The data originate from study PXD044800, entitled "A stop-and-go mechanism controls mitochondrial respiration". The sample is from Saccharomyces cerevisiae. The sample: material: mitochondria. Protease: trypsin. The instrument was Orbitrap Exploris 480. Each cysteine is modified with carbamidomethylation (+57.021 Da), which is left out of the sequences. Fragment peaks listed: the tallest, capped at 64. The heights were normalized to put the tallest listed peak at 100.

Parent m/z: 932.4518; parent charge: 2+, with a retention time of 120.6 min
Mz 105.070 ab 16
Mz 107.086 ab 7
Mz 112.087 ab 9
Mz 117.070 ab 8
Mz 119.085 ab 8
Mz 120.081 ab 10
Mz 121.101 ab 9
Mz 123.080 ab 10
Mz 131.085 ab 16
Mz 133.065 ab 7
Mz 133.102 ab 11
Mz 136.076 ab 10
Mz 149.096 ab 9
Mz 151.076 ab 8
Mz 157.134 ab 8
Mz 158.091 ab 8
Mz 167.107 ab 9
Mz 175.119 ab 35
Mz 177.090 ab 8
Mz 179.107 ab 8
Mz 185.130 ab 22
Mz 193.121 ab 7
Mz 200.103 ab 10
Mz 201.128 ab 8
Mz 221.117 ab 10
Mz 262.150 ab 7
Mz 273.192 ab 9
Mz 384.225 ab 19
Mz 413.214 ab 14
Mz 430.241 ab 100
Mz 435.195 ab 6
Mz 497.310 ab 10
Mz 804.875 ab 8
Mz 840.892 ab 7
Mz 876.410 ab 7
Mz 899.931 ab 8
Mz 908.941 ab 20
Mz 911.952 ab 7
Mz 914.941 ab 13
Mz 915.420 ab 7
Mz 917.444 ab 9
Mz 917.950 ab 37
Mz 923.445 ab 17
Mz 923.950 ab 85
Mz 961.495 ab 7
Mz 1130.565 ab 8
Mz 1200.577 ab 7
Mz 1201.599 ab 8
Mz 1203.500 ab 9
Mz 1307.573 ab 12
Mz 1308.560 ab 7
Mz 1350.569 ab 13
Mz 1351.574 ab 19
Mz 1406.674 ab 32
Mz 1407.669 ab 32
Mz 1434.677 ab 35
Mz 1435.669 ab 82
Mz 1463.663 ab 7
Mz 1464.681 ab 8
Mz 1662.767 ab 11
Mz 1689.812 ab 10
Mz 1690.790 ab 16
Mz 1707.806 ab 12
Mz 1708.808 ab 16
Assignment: LAAQIFGSYNAFEPASR, carrying a sodium ion in place of a proton (+21.982 Da) at an undetermined site
ID confidence: 40%
Runners-up: nothing close
Observed mass: 1862.889 Da
Labelled peaks:
Mz 105.070 ab 16 id ?
Mz 107.086 ab 7 id ?
Mz 112.087 ab 9 id immonium R-NH3
Mz 117.070 ab 8 id ?
Mz 119.085 ab 8 id ?
Mz 120.081 ab 10 id immonium F
Mz 121.101 ab 9 id ?
Mz 123.080 ab 10 id ?
Mz 131.085 ab 16 id ?
Mz 133.065 ab 7 id ?
Mz 133.102 ab 11 id ?
Mz 136.076 ab 10 id immonium Y
Mz 149.096 ab 9 id ?
Mz 151.076 ab 8 id ?
Mz 157.134 ab 8 id a(2)
Mz 158.091 ab 8 id y(1)-NH3
Mz 167.107 ab 9 id ?
Mz 175.119 ab 35 id y(1)
Mz 177.090 ab 8 id ?
Mz 179.107 ab 8 id ?
Mz 185.130 ab 22 id b(2)
Mz 193.121 ab 7 id ?
Mz 200.103 ab 10 id internal AQ
Mz 201.128 ab 8 id ?
Mz 221.117 ab 10 id ?
Mz 262.150 ab 7 id y(2)
Mz 273.192 ab 9 id ?
Mz 384.225 ab 19 id b(4)
Mz 413.214 ab 14 id y(4)-NH3
Mz 430.241 ab 100 id y(4)
Mz 435.195 ab 6 id ?
Mz 497.310 ab 10 id b(5)
Mz 804.875 ab 8 id y(14)^2
Mz 840.892 ab 7 id ?
Mz 876.410 ab 7 id ?
Mz 899.931 ab 8 id ?
Mz 908.941 ab 20 id ?
Mz 911.952 ab 7 id ?
Mz 914.941 ab 13 id ?
Mz 915.420 ab 7 id ?
Mz 917.444 ab 9 id ?
Mz 917.950 ab 37 id ?
Mz 923.445 ab 17 id parent-H2O^2
Mz 923.950 ab 85 id parent-NH3^2
Mz 961.495 ab 7 id ?
Mz 1130.565 ab 8 id ?
Mz 1200.577 ab 7 id ?
Mz 1201.599 ab 8 id ?
Mz 1203.500 ab 9 id y(11)-NH3
Mz 1307.573 ab 12 id ?
Mz 1308.560 ab 7 id ?
Mz 1350.569 ab 13 id y(12)-NH3
Mz 1351.574 ab 19 id y(12)-NH3 13C
Mz 1406.674 ab 32 id a(13)
Mz 1407.669 ab 32 id a(13) 13C
Mz 1434.677 ab 35 id b(13)
Mz 1435.669 ab 82 id ?
Mz 1463.663 ab 7 id y(13)-NH3
Mz 1464.681 ab 8 id ?
Mz 1662.767 ab 11 id y(15)-NH3
Mz 1689.812 ab 10 id b(16)
Mz 1690.790 ab 16 id ?
Mz 1707.806 ab 12 id ?
Mz 1708.808 ab 16 id ?